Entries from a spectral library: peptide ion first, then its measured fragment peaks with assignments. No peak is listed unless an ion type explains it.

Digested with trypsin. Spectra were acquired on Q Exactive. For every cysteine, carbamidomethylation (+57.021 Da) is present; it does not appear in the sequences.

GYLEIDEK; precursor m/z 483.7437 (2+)
84.045/62 imm. E-18
84.081/154 imm. K-17
86.097/999 imm. L/I
102.055/53 imm. E
129.103/217 y(1)-18
130.086/104 y(1)-17
136.076/419 imm. Y
147.113/216 y(1)
193.098/528 a(2)
201.124/26 int. ID-28
215.139/141 int. LE-28
221.093/92 b(2)
225.124/29 int. LE-18
229.119/31 int. ID
243.134/117 int. LE
258.145/144 y(2)-18
276.155/138 y(2)
340.151/17 int. EID-18
358.162/39 int. EID
391.181/89 y(3)
471.245/18 int. LEID
487.207/17 int. EIDE
504.267/110 y(4)
615.300/40 y(5)-18
633.309/179 y(5)
728.391/15 y(6)-18
746.396/209 y(6)
Est. probability: 99%